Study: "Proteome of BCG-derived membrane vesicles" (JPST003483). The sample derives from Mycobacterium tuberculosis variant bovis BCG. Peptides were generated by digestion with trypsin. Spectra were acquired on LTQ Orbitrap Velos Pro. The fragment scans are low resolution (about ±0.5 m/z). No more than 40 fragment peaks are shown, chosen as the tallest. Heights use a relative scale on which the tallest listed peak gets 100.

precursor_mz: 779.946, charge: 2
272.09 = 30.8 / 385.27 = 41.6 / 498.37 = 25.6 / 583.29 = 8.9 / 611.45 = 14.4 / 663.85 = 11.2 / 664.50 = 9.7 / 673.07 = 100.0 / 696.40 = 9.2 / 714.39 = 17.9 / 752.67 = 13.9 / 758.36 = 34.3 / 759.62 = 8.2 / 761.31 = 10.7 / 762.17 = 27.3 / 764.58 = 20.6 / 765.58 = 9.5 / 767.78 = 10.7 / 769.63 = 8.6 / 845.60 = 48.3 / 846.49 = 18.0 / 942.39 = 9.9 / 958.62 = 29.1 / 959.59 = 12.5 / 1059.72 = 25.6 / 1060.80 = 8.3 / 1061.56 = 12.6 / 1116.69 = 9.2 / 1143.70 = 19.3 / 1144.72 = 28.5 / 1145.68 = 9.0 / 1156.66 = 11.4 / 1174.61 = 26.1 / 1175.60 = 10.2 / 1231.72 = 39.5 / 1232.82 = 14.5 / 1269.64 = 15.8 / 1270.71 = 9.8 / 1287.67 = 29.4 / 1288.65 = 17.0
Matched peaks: 272.09 = y2, 385.27 = y3, 498.37 = y4, 611.45 = y5, 758.36 = y6, 845.60 = y7, 958.62 = y8, 1059.72 = y9, 1116.69 = y10, 1231.72 = y11, 673.07 = y12++, 714.39 = b7, 1061.56 = b10, 1174.61 = b11, 1287.67 = b12, 583.29 = b6-H2O, 696.40 = b7-H2O, 1156.66 = b11-H2O, 1269.64 = b12-H2O, 846.49 = y7 isotope, 959.59 = y8 isotope, 1060.80 = y9 isotope, 1175.60 = b11 isotope, 1232.82 = y11 isotope, 1270.71 = b12-H2O isotope, 1288.65 = b12 isotope
Top candidate: VDIDGTLSFLLLPR
Posterior probability: 0.99
Also possible: none
Mods: none; Theoretical neutral mass: 1557.8766 Da; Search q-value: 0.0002; Neutral mass: 1557.877 Da; Residues whose order the peaks leave open: V1-D2, P13-R14